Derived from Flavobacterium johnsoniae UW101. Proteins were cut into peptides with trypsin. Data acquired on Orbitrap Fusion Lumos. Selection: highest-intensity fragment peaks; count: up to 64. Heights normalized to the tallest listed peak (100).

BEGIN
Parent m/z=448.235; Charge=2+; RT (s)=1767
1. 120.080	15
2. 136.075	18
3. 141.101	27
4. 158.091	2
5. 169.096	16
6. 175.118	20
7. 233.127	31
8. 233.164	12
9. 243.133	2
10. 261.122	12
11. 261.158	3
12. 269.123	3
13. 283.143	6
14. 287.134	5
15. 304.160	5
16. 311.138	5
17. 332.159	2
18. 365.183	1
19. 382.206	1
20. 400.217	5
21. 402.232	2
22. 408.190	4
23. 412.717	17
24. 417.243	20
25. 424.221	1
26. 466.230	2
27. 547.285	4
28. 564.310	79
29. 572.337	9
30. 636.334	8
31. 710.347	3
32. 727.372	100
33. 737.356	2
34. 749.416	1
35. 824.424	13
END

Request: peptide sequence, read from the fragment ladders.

Precursor (2+) at m/z 448.235: neutral mass 894.455 Da.

y-ion ladder, read starting at the C-terminus, from H2O plus a proton (19.018):
y1 175.118: +156.100 = R
y2 304.160: +129.042 = E
y3 417.243: +113.083 = L/I
y4 564.310: +147.067 = F
y5 727.372: +163.062 = Y
y6 824.424: +97.052 = P
Final y -> MH+: 71.04 = A

From a start of one proton (1.007), the b ions read from the N-terminal end:
b2 169.096: +168.089 = tentatively A + P, order unknown
b3 332.159: +163.063 = Y

Match: APYFLER, calculated mass 894.460 Da. Caveat: nothing in these steps tells L from I.

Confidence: 0.99
What each peak is: imm(F) at 120.080, imm(Y) at 136.075, a2 at 141.101, y1-NH3 at 158.091, b2 at 169.096, y1 at 175.118, internal-PY-CO at 233.127, internal-LE at 243.133, internal-PY at 261.122, internal-YF-CO at 283.143, y2-NH3 at 287.134, y2 at 304.160, internal-YF at 311.138, b3 at 332.159, y3-NH3 at 400.217, internal-PYF at 408.190, y6++ at 412.717, y3 at 417.243, internal-YFL at 424.221, y4-NH3 at 547.285, y4 at 564.310, y5-NH3 at 710.347, y5 at 727.372, y6 at 824.424
Apparently also in the isolation window: FLGITM[Oxidation]AK (2+), giving b2 at 261.158, y3 at 365.183, y4 at 466.230, y6 at 636.334, y7 at 749.416